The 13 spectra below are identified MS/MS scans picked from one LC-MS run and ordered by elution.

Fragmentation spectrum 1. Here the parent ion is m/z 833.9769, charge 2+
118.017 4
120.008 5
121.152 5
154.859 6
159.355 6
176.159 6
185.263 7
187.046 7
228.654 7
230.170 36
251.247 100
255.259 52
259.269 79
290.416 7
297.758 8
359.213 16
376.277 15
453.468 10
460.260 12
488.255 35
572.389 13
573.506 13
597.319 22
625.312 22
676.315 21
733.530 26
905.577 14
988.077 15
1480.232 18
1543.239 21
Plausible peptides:
  [TMT6plex]-EEHHGDK[TMT6plex]K[TMT6plex]: 99%
Mods: a TMT 6/10/11-plex tag on the N-terminus, a TMT 6/10/11-plex tag on K7 and a TMT 6/10/11-plex tag on K8
Intensity explained: 33%
Measured neutral mass: 1665.939 Da
Identified fragments: 230.170 (tag ion); 488.255 (b2); 733.530 (y2); 625.312 (b3); 597.319 (a3); 359.213 (b1); 376.277 (y1); 905.577 (y4); 460.260 (a2)

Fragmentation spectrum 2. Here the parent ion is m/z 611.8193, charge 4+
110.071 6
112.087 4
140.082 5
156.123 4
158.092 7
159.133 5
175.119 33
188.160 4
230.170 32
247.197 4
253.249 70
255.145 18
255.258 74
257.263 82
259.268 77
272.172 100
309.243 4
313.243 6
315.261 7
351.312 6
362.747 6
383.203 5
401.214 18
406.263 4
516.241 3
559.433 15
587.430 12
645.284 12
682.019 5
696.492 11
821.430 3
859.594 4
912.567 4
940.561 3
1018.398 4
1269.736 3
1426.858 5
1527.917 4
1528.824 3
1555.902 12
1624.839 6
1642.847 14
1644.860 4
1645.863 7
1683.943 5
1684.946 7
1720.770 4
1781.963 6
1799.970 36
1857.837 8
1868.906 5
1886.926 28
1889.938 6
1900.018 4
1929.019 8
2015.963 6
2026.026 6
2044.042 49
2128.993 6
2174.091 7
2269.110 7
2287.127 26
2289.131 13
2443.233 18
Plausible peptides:
  [TMT6plex]-K[TMT6plex]HSEK[TMT6plex]EEEDEDEPR: 99%
Mods: a TMT 6/10/11-plex tag on the N-terminus, a TMT 6/10/11-plex tag on K1 and a TMT 6/10/11-plex tag on K5
Intensity explained: 46%
Measured neutral mass: 2443.248 Da
Identified fragments: 272.172 (y2); 2044.042 (b11); 1799.970 (b9); 175.119 (y1); 230.170 (tag ion); 255.145 (y2-17); 401.214 (y3); 559.433 (a1); 645.284 (y5); 587.430 (b1); 1555.902 (b7); 696.492 (a2); 1857.837 (y13); 1929.019 (b10); 158.092 (y1-17); 1684.946 (b8); 1781.963 (b9-18); 110.071 (imm(H)); 2026.026 (b11-18); 362.747 (b2^2); 1426.858 (b6); 682.019 (b11^3); 383.203 (y3-18); 1720.770 (y12); 1527.917 (a7); 912.567 (a4); 1018.398 (y8); 406.263 (b3^2); 112.087 (imm(R-17)); 940.561 (b4); 516.241 (y4)

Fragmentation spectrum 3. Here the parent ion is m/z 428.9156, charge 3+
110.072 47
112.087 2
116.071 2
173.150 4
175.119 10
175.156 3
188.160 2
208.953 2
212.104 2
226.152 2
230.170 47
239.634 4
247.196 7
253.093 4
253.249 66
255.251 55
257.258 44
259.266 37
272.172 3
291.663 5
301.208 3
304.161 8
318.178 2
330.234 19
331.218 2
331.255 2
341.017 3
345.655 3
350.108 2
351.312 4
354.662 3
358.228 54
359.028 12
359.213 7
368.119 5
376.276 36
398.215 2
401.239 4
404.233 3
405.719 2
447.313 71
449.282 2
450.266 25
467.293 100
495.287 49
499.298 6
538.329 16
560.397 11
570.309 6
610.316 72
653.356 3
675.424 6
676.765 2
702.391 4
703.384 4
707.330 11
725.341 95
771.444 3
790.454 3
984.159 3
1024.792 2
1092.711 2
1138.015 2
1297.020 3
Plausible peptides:
  [TMT6plex]-QHDDIAK[TMT6plex]: 99%
Mods: a TMT 6/10/11-plex tag on the N-terminus and a TMT 6/10/11-plex tag on K7
Intensity explained: 62%
Measured neutral mass: 1283.725 Da
Identified fragments: 467.293 (a2); 725.341 (b4); 610.316 (b3); 447.313 (y2); 358.228 (b1); 495.287 (b2); 110.072 (imm(H)); 230.170 (tag ion); 376.276 (y1); 330.234 (a1); 560.397 (y3); 707.330 (b4-18); 675.424 (y4); 368.119 (internal HDD); 239.634 (b2-17^2); 253.093 (internal HD); 790.454 (y5); 354.662 (b4-17^2)

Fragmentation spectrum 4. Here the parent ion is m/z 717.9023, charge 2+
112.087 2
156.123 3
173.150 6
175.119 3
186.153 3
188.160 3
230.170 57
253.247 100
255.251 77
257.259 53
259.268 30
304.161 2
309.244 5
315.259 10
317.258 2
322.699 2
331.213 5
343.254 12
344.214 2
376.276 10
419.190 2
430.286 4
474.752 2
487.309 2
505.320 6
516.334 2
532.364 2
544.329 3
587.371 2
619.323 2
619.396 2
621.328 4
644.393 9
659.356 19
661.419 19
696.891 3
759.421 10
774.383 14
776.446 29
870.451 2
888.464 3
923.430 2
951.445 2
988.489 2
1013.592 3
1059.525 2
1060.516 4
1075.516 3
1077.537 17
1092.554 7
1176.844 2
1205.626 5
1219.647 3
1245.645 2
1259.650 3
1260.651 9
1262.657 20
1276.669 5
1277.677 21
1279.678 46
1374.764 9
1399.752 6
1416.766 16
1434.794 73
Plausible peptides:
  [TMT6plex]-LSNDDREK[TMT6plex]: 99%
Mods: a TMT 6/10/11-plex tag on the N-terminus and a TMT 6/10/11-plex tag on K8
Intensity explained: 37%
Measured neutral mass: 1433.790 Da
Identified fragments: 1434.794 (precursor); 230.170 (tag ion); 776.446 (y4); 659.356 (b4); 661.419 (y3); 774.383 (b5); 343.254 (b1); 376.276 (y1); 315.259 (a1); 759.421 (y4-17); 644.393 (y3-17); 1092.554 (y7); 505.320 (y2); 430.286 (b2); 1075.516 (y7-17); 544.329 (b3); 487.309 (y2-18); 988.489 (y6-17); 516.334 (a3); 1059.525 (b7); 112.087 (imm(R-17))

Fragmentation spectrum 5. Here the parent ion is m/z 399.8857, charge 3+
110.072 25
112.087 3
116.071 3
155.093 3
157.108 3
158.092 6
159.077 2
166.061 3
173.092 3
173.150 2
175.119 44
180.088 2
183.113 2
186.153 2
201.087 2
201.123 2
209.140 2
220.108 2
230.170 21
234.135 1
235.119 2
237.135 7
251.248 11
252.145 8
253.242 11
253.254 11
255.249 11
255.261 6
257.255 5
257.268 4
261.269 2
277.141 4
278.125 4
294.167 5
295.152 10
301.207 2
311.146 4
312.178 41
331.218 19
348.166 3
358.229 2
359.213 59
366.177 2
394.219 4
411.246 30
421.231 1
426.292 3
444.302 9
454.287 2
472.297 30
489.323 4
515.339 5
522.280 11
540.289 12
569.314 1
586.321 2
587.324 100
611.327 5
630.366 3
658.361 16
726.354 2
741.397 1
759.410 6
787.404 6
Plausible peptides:
  [TMT6plex]-ELDAEVHR: 99%
Mods: a TMT 6/10/11-plex tag on the N-terminus
Intensity explained: 79%
Measured neutral mass: 1196.635 Da
Identified fragments: 587.324 (b3); 359.213 (b1); 175.119 (y1); 312.178 (y2); 411.246 (y3); 472.297 (b2); 110.072 (imm(H)); 230.170 (tag ion); 331.218 (a1); 658.361 (b4); 540.289 (y4); 522.280 (y4-18); 295.152 (y2-17); 444.302 (a2); 237.135 (internal VH); 759.410 (a5); 158.092 (y1-17); 787.404 (b5); 611.327 (y5); 294.167 (y2-18); 394.219 (y3-17); 630.366 (a4); 112.087 (imm(R-17)); 173.092 (internal AE-28); 348.166 (internal EVH-18); 157.108 (y1-18); 366.177 (internal EVH); 209.140 (internal VH-28); 726.354 (y6); 201.087 (internal AE); 454.287 (b2-18); 569.314 (b3-18)

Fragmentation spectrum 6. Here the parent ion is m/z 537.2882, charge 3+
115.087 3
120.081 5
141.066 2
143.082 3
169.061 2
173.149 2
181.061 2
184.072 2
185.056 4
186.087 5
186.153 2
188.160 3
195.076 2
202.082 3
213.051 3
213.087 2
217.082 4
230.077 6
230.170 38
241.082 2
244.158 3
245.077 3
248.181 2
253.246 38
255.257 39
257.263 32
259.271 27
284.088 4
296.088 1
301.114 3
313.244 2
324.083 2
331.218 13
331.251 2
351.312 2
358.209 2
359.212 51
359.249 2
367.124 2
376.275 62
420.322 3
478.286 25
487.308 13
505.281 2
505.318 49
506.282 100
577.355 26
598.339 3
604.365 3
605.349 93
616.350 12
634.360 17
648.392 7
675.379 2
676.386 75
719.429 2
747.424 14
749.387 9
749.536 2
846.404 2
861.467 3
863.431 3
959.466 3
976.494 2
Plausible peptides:
  [TMT6plex]-EFVAANDEEK[TMT6plex]: 99%
Mods: a TMT 6/10/11-plex tag on the N-terminus and a TMT 6/10/11-plex tag on K10
Intensity explained: 77%
Measured neutral mass: 1608.843 Da
Identified fragments: 506.282 (b2); 605.349 (b3); 676.386 (b4); 376.275 (y1); 359.212 (b1); 505.318 (y2); 230.170 (tag ion); 577.355 (a3); 478.286 (a2); 634.360 (y3); 747.424 (b5); 487.308 (y2-18); 331.218 (a1); 616.350 (y3-18); 749.387 (y4); 648.392 (a4); 230.077 (internal ND); 120.081 (imm(F)); 186.087 (internal AN); 217.082 (internal DE-28); 115.087 (internal AA-28); 244.158 (y2-18^2); 245.077 (internal DE); 143.082 (internal AA); 301.114 (internal AND); 863.431 (y5); 202.082 (internal ND-28); 861.467 (b6); 959.466 (b7-17); 719.429 (a5); 846.404 (y5-17); 976.494 (b7); 359.249 (y1-17)

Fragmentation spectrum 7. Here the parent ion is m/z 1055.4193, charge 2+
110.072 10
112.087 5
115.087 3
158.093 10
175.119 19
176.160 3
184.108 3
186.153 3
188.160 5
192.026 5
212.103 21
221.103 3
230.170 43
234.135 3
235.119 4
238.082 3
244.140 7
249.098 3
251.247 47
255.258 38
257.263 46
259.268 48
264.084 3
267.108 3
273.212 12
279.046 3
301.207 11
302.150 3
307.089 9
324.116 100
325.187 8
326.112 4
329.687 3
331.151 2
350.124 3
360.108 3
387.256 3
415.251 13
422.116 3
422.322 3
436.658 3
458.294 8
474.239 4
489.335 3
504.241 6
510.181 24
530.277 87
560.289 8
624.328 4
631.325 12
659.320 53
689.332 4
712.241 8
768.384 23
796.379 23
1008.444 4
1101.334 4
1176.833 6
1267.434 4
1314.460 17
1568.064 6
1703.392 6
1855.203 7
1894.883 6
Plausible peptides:
  [+229.1629]-ANDEHPNLC[+45.9877]ESDADC[+45.9877]R: 90%
Measured neutral mass: 2108.824 Da
Identified fragments: 324.116 (y2); 530.277 (b3); 659.320 (b4); 230.170 (tag ion); 510.181 (y4); 768.384 (a5); 796.379 (b5); 212.103 (internal PN); 175.119 (y1); 1314.460 (y11); 415.251 (b2); 631.325 (a4); 273.212 (a1); 301.207 (b1); 158.093 (y1-17); 110.072 (imm(H)); 307.089 (y2-17); 712.241 (y6); 325.187 (internal PNL); 112.087 (imm(R-17)); 235.119 (internal HP); 279.046 (internal C[+45.9877]E); 249.098 (internal EH-18); 184.108 (internal PN-28); 422.116 (y3-17); 267.108 (internal EH); 387.256 (a2)

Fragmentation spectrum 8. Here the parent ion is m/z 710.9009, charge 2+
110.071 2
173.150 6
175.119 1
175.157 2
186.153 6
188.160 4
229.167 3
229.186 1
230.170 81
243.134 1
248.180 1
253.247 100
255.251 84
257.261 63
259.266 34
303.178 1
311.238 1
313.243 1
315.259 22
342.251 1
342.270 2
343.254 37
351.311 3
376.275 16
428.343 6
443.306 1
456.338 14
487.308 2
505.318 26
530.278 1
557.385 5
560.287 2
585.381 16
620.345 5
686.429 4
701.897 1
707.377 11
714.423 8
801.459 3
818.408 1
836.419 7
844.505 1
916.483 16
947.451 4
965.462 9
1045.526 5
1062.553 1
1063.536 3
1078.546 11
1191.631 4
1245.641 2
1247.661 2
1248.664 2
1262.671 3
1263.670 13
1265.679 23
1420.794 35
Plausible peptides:
  [TMT6plex]-LIEESDEK[TMT6plex]: 99%
Mods: a TMT 6/10/11-plex tag on the N-terminus and a TMT 6/10/11-plex tag on K8
Intensity explained: 48%
Measured neutral mass: 1419.787 Da
Identified fragments: 230.170 (tag ion); 343.254 (b1); 1420.794 (precursor); 505.318 (y2); 315.259 (a1); 916.483 (b6); 585.381 (b3); 376.275 (y1); 456.338 (b2); 1078.546 (y7); 707.377 (y4); 965.462 (y6); 714.423 (b4); 836.419 (y5); 428.343 (a2); 620.345 (y3); 1045.526 (b7); 557.385 (a3); 686.429 (a4); 947.451 (y6-18); 801.459 (b5); 487.308 (y2-18); 818.408 (y5-18); 701.897 (precursor-18^2)

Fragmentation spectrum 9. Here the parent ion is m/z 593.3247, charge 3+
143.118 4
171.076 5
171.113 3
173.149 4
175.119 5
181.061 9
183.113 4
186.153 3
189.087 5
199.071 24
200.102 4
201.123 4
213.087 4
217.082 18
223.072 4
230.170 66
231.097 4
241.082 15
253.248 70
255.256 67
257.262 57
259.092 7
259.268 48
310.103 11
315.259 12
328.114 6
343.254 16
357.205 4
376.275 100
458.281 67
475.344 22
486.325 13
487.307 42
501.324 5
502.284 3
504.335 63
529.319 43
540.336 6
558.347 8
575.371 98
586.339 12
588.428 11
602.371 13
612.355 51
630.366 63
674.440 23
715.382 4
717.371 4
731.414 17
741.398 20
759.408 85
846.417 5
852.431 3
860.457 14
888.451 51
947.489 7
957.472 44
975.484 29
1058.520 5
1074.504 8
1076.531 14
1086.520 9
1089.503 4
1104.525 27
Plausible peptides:
  [TMT6plex]-IDATEESEVAQK[TMT6plex]: 99%
Mods: a TMT 6/10/11-plex tag on the N-terminus and a TMT 6/10/11-plex tag on K12
Intensity explained: 74%
Measured neutral mass: 1776.952 Da
Identified fragments: 376.275 (y1); 575.371 (y3); 759.408 (b5); 458.281 (b2); 230.170 (tag ion); 630.366 (b4); 504.335 (y2); 612.355 (b4-18); 888.451 (b6); 957.472 (b7-18); 529.319 (b3); 487.307 (y2-17); 975.484 (b7); 1104.525 (b8); 199.071 (internal ES-18); 674.440 (y4); 741.398 (b5-18); 217.082 (internal ES); 731.414 (a5); 343.254 (b1); 241.082 (internal EE-18); 860.457 (a6); 1076.531 (a8); 486.325 (y2-18); 602.371 (a4); 315.259 (a1); 1086.520 (b8-18); 558.347 (y3-17); 947.489 (a7); 259.092 (internal EE); 501.324 (a3); 189.087 (internal ES-28); 231.097 (internal TE); 213.087 (internal TE-18); 200.102 (internal AQ); 143.118 (internal VA-28); 171.113 (internal VA)

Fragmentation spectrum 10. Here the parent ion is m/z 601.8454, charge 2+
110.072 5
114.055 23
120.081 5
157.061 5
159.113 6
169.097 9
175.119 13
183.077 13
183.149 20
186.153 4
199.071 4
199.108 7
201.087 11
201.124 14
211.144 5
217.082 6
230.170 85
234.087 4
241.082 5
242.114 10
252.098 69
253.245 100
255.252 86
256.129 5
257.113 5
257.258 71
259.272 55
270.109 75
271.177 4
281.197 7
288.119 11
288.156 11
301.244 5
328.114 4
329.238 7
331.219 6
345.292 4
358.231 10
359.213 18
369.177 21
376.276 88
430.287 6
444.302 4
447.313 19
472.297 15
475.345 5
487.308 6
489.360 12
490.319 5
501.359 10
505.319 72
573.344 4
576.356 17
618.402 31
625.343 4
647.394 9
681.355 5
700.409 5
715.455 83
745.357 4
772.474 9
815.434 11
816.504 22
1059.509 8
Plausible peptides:
  [Acetyl]-ASSVTPIEK[TMT6plex]: 99%
Mods: acetylation on the N-terminus and a TMT 6/10/11-plex tag on K9
Intensity explained: 44%
Measured neutral mass: 1201.676 Da
Identified fragments: 376.276 (y1); 230.170 (tag ion); 715.455 (y4); 270.109 (b3-18); 505.319 (y2); 618.402 (y3); 114.055 (b1); 816.504 (y5); 369.177 (b4-18); 183.077 (b2-18); 288.119 (b3); 288.156 (internal SVT); 201.087 (b2); 358.231 (y4^2); 487.308 (y2-18)

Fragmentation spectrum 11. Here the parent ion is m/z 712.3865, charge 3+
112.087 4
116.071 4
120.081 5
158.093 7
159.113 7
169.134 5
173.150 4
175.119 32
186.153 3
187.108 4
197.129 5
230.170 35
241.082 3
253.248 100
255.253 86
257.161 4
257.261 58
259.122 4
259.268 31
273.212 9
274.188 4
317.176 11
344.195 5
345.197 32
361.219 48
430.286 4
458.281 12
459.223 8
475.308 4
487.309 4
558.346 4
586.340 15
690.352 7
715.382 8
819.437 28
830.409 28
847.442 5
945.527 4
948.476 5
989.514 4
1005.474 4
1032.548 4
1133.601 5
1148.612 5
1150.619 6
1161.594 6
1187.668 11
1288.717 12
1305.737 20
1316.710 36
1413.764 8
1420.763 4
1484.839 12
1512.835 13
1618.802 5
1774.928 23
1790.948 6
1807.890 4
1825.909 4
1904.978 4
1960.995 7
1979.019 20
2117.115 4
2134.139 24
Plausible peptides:
  [TMT6plex]-DLQEDK[TMT6plex]EPVFDSVR: 99%
Mods: a TMT 6/10/11-plex tag on the N-terminus and a TMT 6/10/11-plex tag on K6
Intensity explained: 51%
Measured neutral mass: 2134.138 Da
Identified fragments: 361.219 (y3); 1316.710 (b7); 230.170 (tag ion); 175.119 (y1); 345.197 (b1); 819.437 (y7); 830.409 (b5); 1774.928 (b11); 1305.737 (y9); 586.340 (b3); 1512.835 (b9); 1288.717 (y9-17); 1484.839 (a9); 458.281 (b2); 1187.668 (b6); 459.223 (y4-17); 1413.764 (b8); 715.382 (b4); 158.093 (y1-17); 159.113 (internal SV-28); 1790.948 (y13); 120.081 (imm(F)); 344.195 (y3-17); 169.134 (internal PV-28); 197.129 (internal PV); 948.476 (y8); 1420.763 (y10); 487.309 (internal K[TMT6plex]E); 430.286 (a2); 187.108 (internal SV); 257.161 (y2-17); 274.188 (y2); 558.346 (a3); 112.087 (imm(R-17))

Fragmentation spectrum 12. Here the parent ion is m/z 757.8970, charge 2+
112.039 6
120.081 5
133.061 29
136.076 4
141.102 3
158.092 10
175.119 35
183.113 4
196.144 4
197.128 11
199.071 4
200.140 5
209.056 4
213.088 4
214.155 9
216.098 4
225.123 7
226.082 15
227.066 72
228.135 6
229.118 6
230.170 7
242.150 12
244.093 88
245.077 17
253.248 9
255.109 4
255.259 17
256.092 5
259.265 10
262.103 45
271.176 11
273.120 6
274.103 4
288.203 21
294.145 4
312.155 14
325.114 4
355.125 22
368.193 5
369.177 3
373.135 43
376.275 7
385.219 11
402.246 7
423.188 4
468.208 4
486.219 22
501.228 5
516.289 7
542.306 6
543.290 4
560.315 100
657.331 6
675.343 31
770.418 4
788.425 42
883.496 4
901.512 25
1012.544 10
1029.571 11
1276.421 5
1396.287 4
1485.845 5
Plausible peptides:
  [Acetyl]-SDQLQILDGTNLR: 99%
Mods: acetylation on the N-terminus
Intensity explained: 72%
Measured neutral mass: 1513.779 Da
Identified fragments: 560.315 (y5); 244.093 (internal DQ); 227.066 (b2-18); 373.135 (b3); 788.425 (y7); 175.119 (y1); 675.343 (y6); 901.512 (y8); 355.125 (b3-18); 486.219 (b4); 288.203 (y2); 245.077 (b2); 242.150 (internal QL); 271.176 (y2-17); 1029.571 (y9); 385.219 (y3-17); 158.092 (y1-17); 1012.544 (y9-17); 214.155 (internal QL-28); 402.246 (y3); 228.135 (internal NL); 542.306 (y5-18); 229.118 (internal LD); 273.120 (internal GTN); 657.331 (y6-18); 200.140 (internal NL-28); 256.092 (internal DGT-18); 255.109 (internal GTN-18); 883.496 (y8-18); 543.290 (y5-17); 274.103 (internal DGT); 468.208 (b4-18); 216.098 (internal TN); 770.418 (y7-18)

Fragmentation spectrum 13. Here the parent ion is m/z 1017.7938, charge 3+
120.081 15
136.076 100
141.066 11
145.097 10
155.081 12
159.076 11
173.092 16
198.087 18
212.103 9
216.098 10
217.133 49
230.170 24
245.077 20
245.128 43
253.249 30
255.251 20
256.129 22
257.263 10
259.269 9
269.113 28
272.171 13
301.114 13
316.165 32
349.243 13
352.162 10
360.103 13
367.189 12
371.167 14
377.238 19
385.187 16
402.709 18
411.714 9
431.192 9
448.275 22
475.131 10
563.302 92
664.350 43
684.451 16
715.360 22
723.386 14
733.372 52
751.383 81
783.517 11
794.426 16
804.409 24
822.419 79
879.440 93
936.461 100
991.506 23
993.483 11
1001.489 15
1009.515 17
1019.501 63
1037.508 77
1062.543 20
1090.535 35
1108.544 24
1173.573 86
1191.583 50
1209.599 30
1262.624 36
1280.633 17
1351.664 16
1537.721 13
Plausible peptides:
  [TMT6plex]-FADTSAGGTATAAADPFASAGGADEDDLYS: 99%
Mods: a TMT 6/10/11-plex tag on the N-terminus
Intensity explained: 79%
Measured neutral mass: 3050.360 Da
Identified fragments: 136.076 (imm(Y)); 936.461 (b8); 879.440 (b7); 563.302 (b3); 751.383 (b5); 822.419 (b6); 1037.508 (b9); 1019.501 (b9-18); 733.372 (b5-18); 1191.583 (b11-18); 217.133 (internal PF-28); 664.350 (b4); 245.128 (internal PF); 1262.624 (b12-18); 1090.535 (b10-18); 316.165 (internal PFA); 1209.599 (b11); 269.113 (y2); 804.409 (b6-18); 1108.544 (b10); 230.170 (tag ion); 448.275 (b2); 245.077 (internal DE); 377.238 (b1); 198.087 (internal SAG-18); 1009.515 (a9); 1280.633 (b12); 794.426 (a6); 1351.664 (b13); 173.092 (internal TA); 120.081 (imm(F)); 723.386 (a5); 1537.721 (b15); 349.243 (a1); 360.103 (internal DED); 301.114 (internal GGAD); 155.081 (internal TA-18); 141.066 (internal SA-18); 159.076 (internal SA); 145.097 (internal TA-28); 216.098 (internal SAG); 475.131 (internal DEDD); 431.192 (internal ADPF)

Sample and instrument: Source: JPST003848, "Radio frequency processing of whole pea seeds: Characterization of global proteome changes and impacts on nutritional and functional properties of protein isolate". Biological source: Lathyrus oleraceus subsp. oleraceus. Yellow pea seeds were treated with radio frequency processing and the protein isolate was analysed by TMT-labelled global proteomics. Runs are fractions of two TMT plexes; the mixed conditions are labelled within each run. Sample conditions: material: seed protein isolate. The proteins had been digested by trypsin. The mass spectrometer was Q Exactive.